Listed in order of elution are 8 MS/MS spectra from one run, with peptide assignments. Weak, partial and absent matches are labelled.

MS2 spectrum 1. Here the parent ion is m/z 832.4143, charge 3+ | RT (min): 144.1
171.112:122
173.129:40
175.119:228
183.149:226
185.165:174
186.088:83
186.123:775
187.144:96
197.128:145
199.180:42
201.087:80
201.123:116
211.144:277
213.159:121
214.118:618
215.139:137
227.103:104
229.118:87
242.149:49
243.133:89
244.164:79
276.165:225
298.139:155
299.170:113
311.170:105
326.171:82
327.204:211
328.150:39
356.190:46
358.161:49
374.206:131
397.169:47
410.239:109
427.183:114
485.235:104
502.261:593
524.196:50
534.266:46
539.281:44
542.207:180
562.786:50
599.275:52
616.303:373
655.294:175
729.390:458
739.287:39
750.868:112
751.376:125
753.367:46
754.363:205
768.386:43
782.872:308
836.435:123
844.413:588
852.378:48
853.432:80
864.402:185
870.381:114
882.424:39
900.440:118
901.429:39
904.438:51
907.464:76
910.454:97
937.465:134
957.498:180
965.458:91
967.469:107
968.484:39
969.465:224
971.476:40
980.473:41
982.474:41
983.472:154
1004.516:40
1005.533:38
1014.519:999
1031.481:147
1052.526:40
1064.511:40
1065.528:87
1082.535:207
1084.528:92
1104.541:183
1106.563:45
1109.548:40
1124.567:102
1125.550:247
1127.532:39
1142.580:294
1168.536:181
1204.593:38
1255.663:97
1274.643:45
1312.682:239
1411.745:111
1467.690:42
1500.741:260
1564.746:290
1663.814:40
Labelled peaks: 175.119 = y1 +R; 753.367 = y6; 900.440 = y7 +F; 1031.481 = y8 +M; 1168.536 = y9 +H; 1467.690 = y12 +EAV; 1564.746 = y13 +P; 782.872 = y13++; 864.402 = y14++ +Y; 969.465 = y16++ +PI; 1084.528 = y18++ +TE; 214.118 = b2 +NV; 327.204 = b3 +I; 836.435 = y7-CH4SO; 1104.541 = y9-CH4SO; 1274.643 = y11-CH4SO; 1500.741 = y13-CH4SO; 1663.814 = y14-CH4SO; 1052.526 = y18-CH4SO++; 410.239 = b4-H2O; 539.281 = b5-H2O; 1004.516 = b18-H2O++; 186.123 = a2; 298.139 = internal PEA; 328.150 = internal TEP; 374.206 = internal PIY; 534.266 = internal PEAVH; 754.363 = y6 iso1
Candidate: NVITEPIYPEAVHMFAVNM[Oxidation]FR picked at isotope +1
Posterior probability: 0.99
Next best: n/a
Chemical formula: C114H172N28O31S2
Matched intensity: 33%
Backbone bonds with an ion: 11 of 20
Source protein: Serine/threonine-protein phosphatase 2A 56 kDa regulatory subunit gamma isoform (Ppp2r5c, Q60996)
Measured neutral mass: 2494.221 Da (M+1 peak)
Order taken from the database: N1-V2, T4-E5, P6-I7, E10-V12, A16-F20

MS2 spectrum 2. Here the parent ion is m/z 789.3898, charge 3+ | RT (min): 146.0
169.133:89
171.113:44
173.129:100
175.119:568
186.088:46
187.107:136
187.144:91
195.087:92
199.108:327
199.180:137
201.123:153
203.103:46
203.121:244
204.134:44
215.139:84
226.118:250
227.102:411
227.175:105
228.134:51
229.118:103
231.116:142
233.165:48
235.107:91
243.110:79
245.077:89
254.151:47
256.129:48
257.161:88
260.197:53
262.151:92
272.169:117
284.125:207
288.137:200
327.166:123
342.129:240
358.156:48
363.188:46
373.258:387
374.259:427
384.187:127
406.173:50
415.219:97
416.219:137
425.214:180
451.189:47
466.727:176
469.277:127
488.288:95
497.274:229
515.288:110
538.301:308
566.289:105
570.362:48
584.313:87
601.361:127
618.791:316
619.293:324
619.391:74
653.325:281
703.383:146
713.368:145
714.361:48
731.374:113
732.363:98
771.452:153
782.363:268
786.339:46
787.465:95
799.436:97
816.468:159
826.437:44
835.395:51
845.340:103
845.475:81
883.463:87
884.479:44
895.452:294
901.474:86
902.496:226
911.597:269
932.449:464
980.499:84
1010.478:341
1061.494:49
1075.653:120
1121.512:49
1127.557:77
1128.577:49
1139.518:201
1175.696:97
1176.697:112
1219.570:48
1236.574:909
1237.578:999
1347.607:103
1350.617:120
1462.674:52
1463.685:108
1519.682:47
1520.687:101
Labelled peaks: 363.188 = y3 +TDK; 835.395 = y8; 932.449 = y9 +P; 466.727 = y9++; 1061.494 = y10 +E; 980.499 = y18++; 243.110 = b2 +NQ; 406.173 = b3 +Y; 703.383 = b6 +ALL; 816.468 = b7 +L; 799.436 = b7-NH3
Candidate: NQYALLLIMDEEPGGQMVTDK picked at isotope +1
Posterior probability: 0.80
Next best: other (confidence 0.20)
Measured neutral mass: 2365.148 Da (M+1 peak)

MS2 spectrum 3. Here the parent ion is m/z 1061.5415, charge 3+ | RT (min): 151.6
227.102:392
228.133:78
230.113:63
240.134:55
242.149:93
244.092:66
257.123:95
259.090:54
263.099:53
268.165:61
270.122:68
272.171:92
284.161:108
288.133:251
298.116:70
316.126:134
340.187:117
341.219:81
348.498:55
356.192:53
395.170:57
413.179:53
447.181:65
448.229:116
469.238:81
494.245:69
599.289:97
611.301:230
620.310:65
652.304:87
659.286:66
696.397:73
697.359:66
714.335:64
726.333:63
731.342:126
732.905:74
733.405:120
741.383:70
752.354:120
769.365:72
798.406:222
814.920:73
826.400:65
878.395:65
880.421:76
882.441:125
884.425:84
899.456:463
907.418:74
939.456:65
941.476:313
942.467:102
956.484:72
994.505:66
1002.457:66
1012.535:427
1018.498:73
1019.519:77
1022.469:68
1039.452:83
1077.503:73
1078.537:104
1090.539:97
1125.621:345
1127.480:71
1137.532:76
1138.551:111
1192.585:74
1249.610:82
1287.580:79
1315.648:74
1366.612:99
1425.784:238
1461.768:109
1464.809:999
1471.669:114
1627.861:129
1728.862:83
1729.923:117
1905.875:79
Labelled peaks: 741.383 = y7; 798.406 = y8 +G; 899.456 = y9 +T; 1012.535 = y10 +I; 1125.621 = y11 +I; 1464.809 = y14 +PEI; 732.905 = y14++; 1627.861 = y15 +Y; 316.126 = b2 +EW; 413.179 = b3 +P; 599.289 = b5 +VS; 882.441 = y9-NH3; 298.116 = b2-H2O; 395.170 = b3-H2O; 494.245 = b4-H2O; 288.133 = a2; 242.149 = internal LGA; 244.092 = internal ADG; 257.123 = internal GAQ; 284.161 = internal PVS; 340.187 = internal PEI; 356.192 = internal NLGA; 469.238 = internal PVSGGA; 733.405 = y14++ iso1
Candidate: EWPVSGGAWNLGAQTYPEIIITGHADGTIK picked at isotope +1
Posterior probability: 0.85
Next best: other (confidence 0.15)
Chemical formula: C145H217N37O44
Matched intensity: 45%
Backbone bonds with an ion: 10 of 29
Source protein: Syntaxin-binding protein 5-like (Stxbp5l, Q5DQR4)
Measured neutral mass: 3181.603 Da (M+1 peak)
Order taken from the database: E1-W2, V4-S5, G6-T15, P17-I19, H24-K30

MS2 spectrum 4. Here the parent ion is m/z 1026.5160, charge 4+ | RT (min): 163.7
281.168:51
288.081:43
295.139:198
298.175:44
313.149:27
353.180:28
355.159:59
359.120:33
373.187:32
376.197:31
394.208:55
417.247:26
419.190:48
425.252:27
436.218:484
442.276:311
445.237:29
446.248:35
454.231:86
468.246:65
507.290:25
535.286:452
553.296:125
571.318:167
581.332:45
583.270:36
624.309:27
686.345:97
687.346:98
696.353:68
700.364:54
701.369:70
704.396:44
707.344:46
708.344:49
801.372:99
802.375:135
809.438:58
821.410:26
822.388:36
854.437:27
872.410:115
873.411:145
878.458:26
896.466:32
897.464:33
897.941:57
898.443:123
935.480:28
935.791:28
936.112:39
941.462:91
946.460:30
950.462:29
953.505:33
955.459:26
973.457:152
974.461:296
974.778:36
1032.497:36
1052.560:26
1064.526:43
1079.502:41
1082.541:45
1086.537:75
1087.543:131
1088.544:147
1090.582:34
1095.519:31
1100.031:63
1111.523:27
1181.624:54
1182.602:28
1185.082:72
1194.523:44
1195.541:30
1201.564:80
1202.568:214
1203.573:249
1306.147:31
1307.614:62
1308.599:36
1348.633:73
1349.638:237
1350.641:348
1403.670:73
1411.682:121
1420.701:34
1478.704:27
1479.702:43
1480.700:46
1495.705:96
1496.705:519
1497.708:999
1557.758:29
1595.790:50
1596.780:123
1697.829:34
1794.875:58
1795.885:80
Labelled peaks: 704.396 = y6; 950.462 = y8 +MD; 1079.502 = y9 +E; 1194.523 = y10 +D; 1307.614 = y11 +I; 1420.701 = y12 +L; 1557.758 = y13 +H; 624.309 = y16+++ +EAL; 1064.526 = y18++ +QE; 1100.031 = y19++ +A; 1185.082 = y21++ +GI; 1306.147 = y23++ +NQ; 1411.682 = y25++ +PN; 941.462 = y25+++; 454.231 = b4; 583.270 = b5 +E; 696.353 = b6 +L; 809.438 = b7 +L; 896.466 = b8 +S; 1082.541 = b9 +W; 1181.624 = b10 +V; 1403.670 = y12-NH3; 436.218 = b4-H2O; 878.458 = b8-H2O; 298.175 = a3; 897.464 = b8 iso1
Candidate: LDPQELLSWVVPNNQGIAQEEALHLIDEMDLNSDKK picked at isotope +1
Posterior probability: 0.98
Next best: n/a
Chemical formula: C179H285N47O61S
Matched intensity: 19%
Backbone bonds with an ion: 20 of 35
Source protein: Reticulocalbin-2 (Rcn2, Q8BP92)
Measured neutral mass: 4102.035 Da (M+1 peak)
Order taken from the database: L1-Q4, P12-N13, N14-Q15, G16-I17, Q19-E20, E21-L23, M29-D30, L31-K36

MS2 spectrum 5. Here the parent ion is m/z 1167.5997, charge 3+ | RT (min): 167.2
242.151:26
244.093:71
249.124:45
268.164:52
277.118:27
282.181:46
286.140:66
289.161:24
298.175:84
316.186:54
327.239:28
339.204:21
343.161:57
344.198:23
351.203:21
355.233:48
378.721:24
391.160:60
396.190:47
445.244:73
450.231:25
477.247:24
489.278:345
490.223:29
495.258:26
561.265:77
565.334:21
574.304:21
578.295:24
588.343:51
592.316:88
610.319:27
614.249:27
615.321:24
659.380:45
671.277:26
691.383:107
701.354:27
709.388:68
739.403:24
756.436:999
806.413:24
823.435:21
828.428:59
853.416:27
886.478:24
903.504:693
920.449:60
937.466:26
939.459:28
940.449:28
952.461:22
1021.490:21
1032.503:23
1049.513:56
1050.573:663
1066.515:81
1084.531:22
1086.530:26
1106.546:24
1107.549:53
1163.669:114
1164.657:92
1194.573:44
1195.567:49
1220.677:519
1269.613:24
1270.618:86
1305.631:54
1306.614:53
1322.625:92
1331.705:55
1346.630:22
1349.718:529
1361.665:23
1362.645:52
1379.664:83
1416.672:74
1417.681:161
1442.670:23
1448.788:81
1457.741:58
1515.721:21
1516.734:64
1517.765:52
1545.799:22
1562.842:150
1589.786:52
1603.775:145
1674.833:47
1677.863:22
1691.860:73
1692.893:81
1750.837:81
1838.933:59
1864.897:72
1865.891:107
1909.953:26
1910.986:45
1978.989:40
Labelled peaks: 289.161 = y2 +NR; 489.278 = y4 +SL; 588.343 = y5 +V; 659.380 = y6 +A; 756.436 = y7 +P; 378.721 = y7++; 903.504 = y8 +F; 1050.573 = y9 +F; 1163.669 = y10 +L; 1220.677 = y11 +G; 1349.718 = y12 +E; 1448.788 = y13 +V; 1562.842 = y14 +N; 1691.860 = y15 +E; 1838.933 = y16 +F; 1909.953 = y17 +A; 316.186 = b3 +TLT; 610.319 = b5 +FF; 709.388 = b6 +V; 823.435 = b7 +N; 937.466 = b8 +N; 1066.515 = b9 +E; 1194.573 = b10 +Q; 1322.625 = b11 +Q; 1379.664 = b12 +G; 1589.786 = b14 +PI; 739.403 = y7-NH3; 886.478 = y8-NH3; 1331.705 = y12-H2O; 1545.799 = y14-NH3; 1674.833 = y15-NH3; 298.175 = b3-H2O; 445.244 = b4-H2O; 592.316 = b5-H2O; 691.383 = b6-H2O; 806.413 = b7-NH3; 920.449 = b8-NH3; 1361.665 = b12-H2O; 1362.645 = b12-NH3; 244.093 = internal NE; 249.124 = internal TF; 268.164 = internal GPI; 277.118 = internal FE; 282.181 = internal PIA; 286.140 = internal VEG; 339.204 = internal GPIA; 343.161 = internal ENV; 391.160 = internal FEN; 396.190 = internal TFF; 495.258 = internal TFFV; 1195.567 = b10 iso1
Candidate: TLTFFVNNEQQGPIAFENVEGLFFPAVSLNR picked at isotope +2
Posterior probability: 0.99
Next best: n/a
Chemical formula: C162H240N40O47
Matched intensity: 73%
Backbone bonds with an ion: 24 of 30
Source protein: E3 ubiquitin-protein ligase TRIM9 (Trim9, Q8C7M3)
Measured neutral mass: 3499.777 Da (M+2 peak)
Order taken from the database: T1-T3, P13-I14, S28-L29, N30-R31

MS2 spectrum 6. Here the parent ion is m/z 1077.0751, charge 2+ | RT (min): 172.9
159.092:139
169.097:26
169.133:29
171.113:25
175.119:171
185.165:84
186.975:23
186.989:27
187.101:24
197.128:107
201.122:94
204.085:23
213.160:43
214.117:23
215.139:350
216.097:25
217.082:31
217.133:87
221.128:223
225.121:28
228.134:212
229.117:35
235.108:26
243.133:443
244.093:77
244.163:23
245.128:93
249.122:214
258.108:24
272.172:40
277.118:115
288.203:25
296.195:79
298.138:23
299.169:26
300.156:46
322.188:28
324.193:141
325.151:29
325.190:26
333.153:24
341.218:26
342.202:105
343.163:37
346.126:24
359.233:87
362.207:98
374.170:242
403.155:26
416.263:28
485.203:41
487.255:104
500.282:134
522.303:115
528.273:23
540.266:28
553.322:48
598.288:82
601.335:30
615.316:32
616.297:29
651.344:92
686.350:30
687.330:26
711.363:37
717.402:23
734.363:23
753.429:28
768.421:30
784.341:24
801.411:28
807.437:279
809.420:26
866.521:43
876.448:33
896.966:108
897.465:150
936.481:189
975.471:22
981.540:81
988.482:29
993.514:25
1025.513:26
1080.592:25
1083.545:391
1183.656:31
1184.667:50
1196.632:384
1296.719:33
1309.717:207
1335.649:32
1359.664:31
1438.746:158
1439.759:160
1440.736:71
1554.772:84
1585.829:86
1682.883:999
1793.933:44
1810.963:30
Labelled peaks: 175.119 = y1 +R; 522.303 = y4 +YIA; 651.344 = y5 +E; 807.437 = y7 +GV; 936.481 = y8 +E; 1083.545 = y9 +F; 1196.632 = y10 +L; 1309.717 = y11 +I; 1438.746 = y12 +E; 1585.829 = y13 +F; 1682.883 = y14 +P; 243.133 = b2 +EL; 342.202 = b3 +V; 711.363 = y12-NH3++; 896.966 = y15-H2O++; 897.465 = y15-NH3++; 225.121 = b2-H2O; 324.193 = b3-H2O; 215.139 = a2; 185.165 = internal LV-CO; 201.122 = internal VE-CO; 213.160 = internal LV; 217.133 = internal PF-CO; 228.134 = internal VQ; 229.117 = internal VE; 245.128 = internal PF; 249.122 = internal FE-CO; 277.118 = internal FE; 341.218 = internal LVQ; 374.170 = internal PFE; 487.255 = internal PFEI; 1439.759 = y12 iso1
Candidate: ELVQPFEILFEGVEYIAR picked at isotope +1
Posterior probability: 0.98
Next best: n/a
Chemical formula: C102H154N22O29
Matched intensity: 67%
Backbone bonds with an ion: 13 of 17
Source protein: Dipeptidyl peptidase 8 (Dpp8, Q80YA7)
Measured neutral mass: 2152.136 Da (M+1 peak)
Order taken from the database: E1-L2, G12-V13, Y15-A17

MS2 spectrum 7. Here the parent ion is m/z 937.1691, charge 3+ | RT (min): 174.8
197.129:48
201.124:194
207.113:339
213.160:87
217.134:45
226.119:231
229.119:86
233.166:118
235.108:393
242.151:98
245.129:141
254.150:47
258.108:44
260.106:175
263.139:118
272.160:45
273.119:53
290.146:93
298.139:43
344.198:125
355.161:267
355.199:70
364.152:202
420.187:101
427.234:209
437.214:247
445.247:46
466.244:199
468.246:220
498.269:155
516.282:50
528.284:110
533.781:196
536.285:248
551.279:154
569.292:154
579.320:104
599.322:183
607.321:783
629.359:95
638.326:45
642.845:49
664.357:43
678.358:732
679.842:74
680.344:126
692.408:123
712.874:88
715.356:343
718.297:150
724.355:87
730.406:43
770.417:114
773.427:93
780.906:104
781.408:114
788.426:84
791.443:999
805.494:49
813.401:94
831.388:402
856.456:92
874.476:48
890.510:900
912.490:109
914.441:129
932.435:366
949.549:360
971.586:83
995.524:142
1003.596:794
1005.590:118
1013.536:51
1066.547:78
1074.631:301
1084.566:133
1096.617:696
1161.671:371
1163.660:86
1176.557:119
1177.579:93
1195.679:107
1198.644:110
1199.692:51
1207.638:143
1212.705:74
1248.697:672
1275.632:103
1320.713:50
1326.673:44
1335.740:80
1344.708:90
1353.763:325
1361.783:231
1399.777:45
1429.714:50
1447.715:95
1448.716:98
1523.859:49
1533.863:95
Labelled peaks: 290.146 = y2 +DR; 437.214 = y3 +F; 536.285 = y4 +V; 607.321 = y5 +A; 678.358 = y6 +A; 791.443 = y7 +I; 890.510 = y8 +V; 1003.596 = y9 +L; 1074.631 = y10 +A; 1161.671 = y11 +S; 1248.697 = y12 +S; 1361.783 = y13 +I; 1533.863 = y15 +TA; 235.108 = b2 +AY; 364.152 = b3 +E; 718.297 = b6 +PQE; 831.388 = b7 +L; 932.435 = b8 +T; 1176.557 = b10 +PF; 1275.632 = b11 +V; 1447.715 = b13 +TA; 273.119 = y2-NH3; 420.187 = y3-NH3; 773.427 = y7-H2O; 1429.714 = b13-H2O; 207.113 = a2; 201.124 = internal VT; 213.160 = internal LV; 217.134 = internal PF-CO; 226.119 = internal PQ; 242.151 = internal AAV; 245.129 = internal PF; 254.150 = internal VTA-H2O; 258.108 = internal QE; 272.160 = internal VTA; 344.198 = internal PFV; 355.161 = internal EPQ; 445.247 = internal TPFV; 468.246 = internal PQEL; 516.282 = internal PFVTA; 569.292 = internal PQELT; 1448.716 = b13 iso1
Candidate: AYEPQELTPFVTAISSALVIAAVFDR picked at isotope +1
Posterior probability: 0.99
Next best: n/a
Chemical formula: C130H202N30O39
Matched intensity: 61%
Backbone bonds with an ion: 19 of 25
Source protein: Tubulin-specific chaperone D (Tbcd, Q8BYA0)
Measured neutral mass: 2808.485 Da (M+1 peak)
Order taken from the database: A1-Y2, P4-E6, P9-F10, T12-A13, D25-R26

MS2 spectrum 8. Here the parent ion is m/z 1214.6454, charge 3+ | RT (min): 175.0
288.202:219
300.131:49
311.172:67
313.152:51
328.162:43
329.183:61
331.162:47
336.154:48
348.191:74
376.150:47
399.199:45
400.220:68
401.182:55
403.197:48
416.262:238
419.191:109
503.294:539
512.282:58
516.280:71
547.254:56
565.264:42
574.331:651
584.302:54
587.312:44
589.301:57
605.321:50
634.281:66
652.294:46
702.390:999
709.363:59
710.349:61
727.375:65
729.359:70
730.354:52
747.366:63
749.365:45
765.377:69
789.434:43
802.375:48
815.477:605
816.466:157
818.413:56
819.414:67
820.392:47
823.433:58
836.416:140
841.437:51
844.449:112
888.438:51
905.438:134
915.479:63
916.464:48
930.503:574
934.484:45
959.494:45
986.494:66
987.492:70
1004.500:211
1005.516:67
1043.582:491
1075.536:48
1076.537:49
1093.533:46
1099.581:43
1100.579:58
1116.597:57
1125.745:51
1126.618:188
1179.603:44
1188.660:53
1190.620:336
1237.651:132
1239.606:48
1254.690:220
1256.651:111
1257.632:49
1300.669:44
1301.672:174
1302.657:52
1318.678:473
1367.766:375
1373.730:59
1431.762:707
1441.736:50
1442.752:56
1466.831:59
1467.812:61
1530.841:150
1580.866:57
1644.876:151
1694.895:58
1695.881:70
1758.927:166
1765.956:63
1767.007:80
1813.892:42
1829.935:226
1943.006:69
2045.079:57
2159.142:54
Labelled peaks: 288.202 = y2 +LR; 416.262 = y3 +Q; 503.294 = y4 +S; 574.331 = y5 +A; 702.390 = y6 +Q; 815.477 = y7 +I; 930.503 = y8 +D; 1043.582 = y9 +L; 1190.620 = y10 +M[Oxidation]; 1318.678 = y11 +Q; 1431.762 = y12 +L; 1530.841 = y13 +V; 1644.876 = y14 +N; 1758.927 = y15 +N; 1829.935 = y16 +A; 915.479 = y16++; 336.154 = b3 +AYT; 565.264 = b5 +TQ; 652.294 = b6 +S; 765.377 = b7 +L; 836.416 = b8 +A; 1126.618 = y10-CH4SO; 1300.669 = y11-H2O; 1367.766 = y12-CH4SO; 1466.831 = y13-CH4SO; 1580.866 = y14-CH4SO; 1765.956 = y16-CH4SO; 1694.895 = y31-NH3++; 419.191 = b4-H2O; 547.254 = b5-H2O; 634.281 = b6-H2O; 747.366 = b7-H2O; 818.413 = b8-H2O; 905.438 = b9-H2O; 1004.500 = b10-H2O; 1075.536 = b11-H2O; 1076.537 = b11-NH3; 300.131 = internal ANN; 311.172 = internal QSL-H2O; 313.152 = internal TTQ-H2O; 328.162 = internal NNV; 329.183 = internal QSL; 331.162 = internal TTQ; 348.191 = internal AYL; 399.199 = internal ANNV; 400.220 = internal QSLA; 819.414 = b8-H2O iso1; 1301.672 = y11-H2O iso1
Candidate: AYTTQSLASVAYLINTLANNVLQM[Oxidation]LDIQASQLR picked at isotope +2
Posterior probability: 0.95
Next best: n/a
Chemical formula: C159H263N43O52S
Matched intensity: 74%
Backbone bonds with an ion: 20 of 32
Source protein: Abl interactor 2 (Abi2, P62484)
Measured neutral mass: 3640.914 Da (M+2 peak)
Order taken from the database: A1-T3, T4-Q5, S9-L17, L32-R33

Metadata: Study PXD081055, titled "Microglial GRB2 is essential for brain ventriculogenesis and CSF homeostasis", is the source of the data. The sample is from Mus musculus. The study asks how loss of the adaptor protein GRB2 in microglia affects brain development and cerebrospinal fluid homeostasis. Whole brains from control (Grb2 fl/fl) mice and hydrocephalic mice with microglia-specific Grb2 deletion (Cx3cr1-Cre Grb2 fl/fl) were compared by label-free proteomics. Digested with trypsin. Peptides were fragmented with HCD and the spectra were recorded on Q Exactive Plus.